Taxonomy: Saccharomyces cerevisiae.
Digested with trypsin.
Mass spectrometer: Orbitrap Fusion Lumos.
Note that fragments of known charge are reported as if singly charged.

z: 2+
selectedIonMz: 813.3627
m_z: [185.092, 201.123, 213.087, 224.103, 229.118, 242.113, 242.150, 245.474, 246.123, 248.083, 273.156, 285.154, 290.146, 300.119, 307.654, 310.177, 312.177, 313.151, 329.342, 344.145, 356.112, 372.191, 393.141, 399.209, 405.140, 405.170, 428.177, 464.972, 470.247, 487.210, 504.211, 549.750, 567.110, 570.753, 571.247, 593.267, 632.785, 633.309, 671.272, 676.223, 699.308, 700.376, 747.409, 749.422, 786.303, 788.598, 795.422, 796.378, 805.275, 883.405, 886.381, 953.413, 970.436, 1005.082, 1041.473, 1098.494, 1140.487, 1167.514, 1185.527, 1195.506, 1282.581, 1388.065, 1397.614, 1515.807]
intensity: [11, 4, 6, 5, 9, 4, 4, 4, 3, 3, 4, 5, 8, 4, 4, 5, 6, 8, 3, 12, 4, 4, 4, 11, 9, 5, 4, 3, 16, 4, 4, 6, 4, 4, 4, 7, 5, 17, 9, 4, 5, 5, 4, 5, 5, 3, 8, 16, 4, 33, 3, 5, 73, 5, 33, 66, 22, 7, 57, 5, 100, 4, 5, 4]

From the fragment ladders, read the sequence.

Precursor neutral mass is 1624.711 Da (m/z 813.3627, charge state 2+).

The y series goes from the C-terminus, and its starting value is water plus a proton (19.018):
y2 312.177: +293.159 = a gap that fits H + R (order open)
y3 399.209: +87.032 = S
y4 470.247: +71.038 = A
y5 633.309: +163.062 = Y
y6 796.378: +163.069 = Y
y7 883.405: +87.027 = S
y8 970.436: +87.031 = S
y9 1041.473: +71.037 = A
y10 1098.494: +57.021 = G
y11 1185.527: +87.033 = S
y12 1282.581: +97.054 = P
y13 1397.614: +115.033 = D
Going from the last y ion to the whole peptide (MH+): 228.10 = a gap that fits D + L/I, or E + V, or M + P, or N + N (order open)

Take a proton (1.007) as the start and read the b series from the N-terminus:
b2 229.118: +228.111 = a gap that fits D + L/I, or E + V, or M + P (order open)
b3 344.145: +115.027 = D

These steps get as far as <gap 228.111>DPSGASSYYAS<gap 293.159>, leaving the gaps open.

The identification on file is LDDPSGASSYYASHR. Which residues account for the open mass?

LD weighs 228.111, for the gap of 228.111.
HR weighs 293.160, for the gap of 293.159.
Its calculated mass is 1624.712 Da, and the precursor gives 1624.711.

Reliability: 0.99
Fragment matches: 185.092 = int(PS), 201.123 = a2, 213.087 = int(DP), 224.103 = int(PSG-H2O), 229.118 = b2, 242.113 = int(PSG), 300.119 = int(DPS), 312.177 = y2, 313.151 = int(PSGA), 344.145 = b3, 399.209 = y3, 470.247 = y4, 487.210 = int(PSGASS), 549.750 = y10++, 593.267 = y11++, 632.785 = y12-H2O++, 633.309 = y5, 699.308 = y13++, 796.378 = y6, 883.405 = y7, 953.413 = y8-NH3, 970.436 = y8, 1041.473 = y9, 1098.494 = y10, 1167.514 = y11-H2O, 1185.527 = y11, 1282.581 = y12, 1397.614 = y13